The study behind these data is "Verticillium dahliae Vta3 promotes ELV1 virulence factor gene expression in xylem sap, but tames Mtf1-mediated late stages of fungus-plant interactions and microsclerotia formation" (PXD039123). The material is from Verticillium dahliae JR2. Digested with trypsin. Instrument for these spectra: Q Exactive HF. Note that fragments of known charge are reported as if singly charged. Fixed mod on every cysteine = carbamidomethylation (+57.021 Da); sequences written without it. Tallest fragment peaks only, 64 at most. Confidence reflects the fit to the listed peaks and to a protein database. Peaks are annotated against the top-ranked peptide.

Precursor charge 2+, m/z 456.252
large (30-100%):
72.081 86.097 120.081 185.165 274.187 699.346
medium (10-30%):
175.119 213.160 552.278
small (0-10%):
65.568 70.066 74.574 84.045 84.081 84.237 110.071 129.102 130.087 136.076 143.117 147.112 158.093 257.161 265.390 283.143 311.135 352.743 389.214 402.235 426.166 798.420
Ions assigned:
175.12 → y1
274.19 → y2
389.21 → y3
552.28 → y4
699.35 → y5
798.42 → y6
213.16 → b2
158.09 → y1-NH3
257.16 → y2-NH3
185.17 → a2
426.17 → int. FYD
72.08 → imm(V)
86.10 → imm(L/I)
120.08 → imm(F)
136.08 → imm(Y)
Assignment: LVFYDVR
Confidence: 0.99
Theoretical neutral mass: 910.4913 Da
Intensity explained: 90%
Cleavages seen: 6 of 6
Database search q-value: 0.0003
Protein: Lysine--tRNA ligase (BJF96_g2859, A0A2J8CAE0)
Position in protein: 145-151
Protein's organism: Verticillium dahliae
Observed mass: 910.489 Da